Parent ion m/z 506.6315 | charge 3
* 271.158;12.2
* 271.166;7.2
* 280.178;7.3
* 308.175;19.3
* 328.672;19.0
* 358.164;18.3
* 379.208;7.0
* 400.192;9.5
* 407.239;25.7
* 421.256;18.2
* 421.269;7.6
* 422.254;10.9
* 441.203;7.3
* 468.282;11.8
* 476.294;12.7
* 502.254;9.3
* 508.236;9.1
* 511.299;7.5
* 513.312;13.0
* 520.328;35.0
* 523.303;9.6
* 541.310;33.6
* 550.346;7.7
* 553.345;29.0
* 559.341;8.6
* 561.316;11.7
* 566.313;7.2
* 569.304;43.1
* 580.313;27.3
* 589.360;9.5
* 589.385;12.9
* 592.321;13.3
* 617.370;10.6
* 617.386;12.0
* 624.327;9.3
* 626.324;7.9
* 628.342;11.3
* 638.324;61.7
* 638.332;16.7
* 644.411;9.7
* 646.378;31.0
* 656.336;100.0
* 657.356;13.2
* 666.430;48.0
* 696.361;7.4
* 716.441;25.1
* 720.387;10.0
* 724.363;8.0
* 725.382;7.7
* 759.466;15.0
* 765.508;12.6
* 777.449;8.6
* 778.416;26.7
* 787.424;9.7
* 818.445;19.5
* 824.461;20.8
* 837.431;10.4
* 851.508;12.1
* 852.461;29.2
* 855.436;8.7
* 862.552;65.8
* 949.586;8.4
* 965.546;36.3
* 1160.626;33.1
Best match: DSRPLSPVLH[Carbamidomethyl]LVK (confidence 90%)
Modifications: carbamidomethylation on H10
Elemental formula: C68H116N20O19
Error: +0.1 ppm
Share of listed intensity explained: 53%
Backbone bonds with an ion: 6 of 12
Order not fixed by the main ion series: D1-L5, L11-K13
Fragment matches:
y4+	553.345
y5+	666.430
y6+	765.508
y7+	862.552
y8+	949.586
b5+	569.304
b6+	656.336
b6++	328.672
b8+	852.461
b9+	965.546
b10++	580.313
b6-H2O+	638.324
b11-NH3++	628.342
a5+	541.310
a8+	824.461
internal VLH[Carbamidomethyl]	407.239
internal LH[Carbamidomethyl]L	421.256
internal VLH[Carbamidomethyl]L	520.328

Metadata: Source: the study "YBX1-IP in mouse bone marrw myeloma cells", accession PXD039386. Organism: Mus musculus. The sample: material: bone marrow myeloma cells; treatment: immunoprecipitation with anti-YBX1 antibody; extract: YBX1 immunoprecipitate, in-gel trypsin digest. The proteins had been digested by trypsin. Acquisition details: instrument Q Exactive HF, fragmentation CID.